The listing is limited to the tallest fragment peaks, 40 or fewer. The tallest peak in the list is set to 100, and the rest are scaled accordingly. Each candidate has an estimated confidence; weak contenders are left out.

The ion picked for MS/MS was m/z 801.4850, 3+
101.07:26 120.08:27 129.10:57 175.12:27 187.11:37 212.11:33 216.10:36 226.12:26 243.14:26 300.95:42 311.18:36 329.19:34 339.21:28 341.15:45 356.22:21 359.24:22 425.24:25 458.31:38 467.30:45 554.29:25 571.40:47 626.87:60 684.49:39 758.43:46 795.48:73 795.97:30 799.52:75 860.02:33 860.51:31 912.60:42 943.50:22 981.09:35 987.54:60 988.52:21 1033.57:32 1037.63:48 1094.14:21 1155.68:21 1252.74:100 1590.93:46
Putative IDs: {"QSILELKPQLPNELDILVIAR": "very high"}
Modified residues: none
Precursor mass error: +16.1 ppm
Intensity explained: 74%
Bond coverage: 14 of 20
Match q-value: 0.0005
Species: Leuconostoc gelidum
Precursor neutral mass: 2401.433 Da
Explained peaks: 1252.74 [y11] | 799.52 [y7] | 795.48 [p-H2O^3] | 626.87 [y11^2] | 1037.63 [y18^2] | 571.40 [y5] | 1590.93 [y14] | 467.30 [int LKPQ] | 341.15 [int PNE] | 912.60 [y8] | 684.49 [y6] | 458.31 [y4] | 216.10 [b2] | 311.18 [b3-H2O] | 981.09 [y17^2] | 329.19 [b3] | 860.02 [y15^2] | 212.11 [int PN] | 795.97 [y14^2] | 339.21 [int PQL] | 175.12 [y1] | 226.12 [int PQ] | 101.07 [a1] | 243.14 [int LE] | 425.24 [b4-NH3] | 554.29 [b5-NH3] | 359.24 [y3] | 356.22 [int ILE] | 1155.68 [y10]

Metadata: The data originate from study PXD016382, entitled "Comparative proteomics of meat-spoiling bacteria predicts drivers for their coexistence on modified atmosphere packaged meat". Recorded for this sample: material: bacterial cells; medium: meat simulation medium; time: exponential growth phase. Digestion: trypsin. Fragmentation: HCD; instrument: Q Exactive HF-X.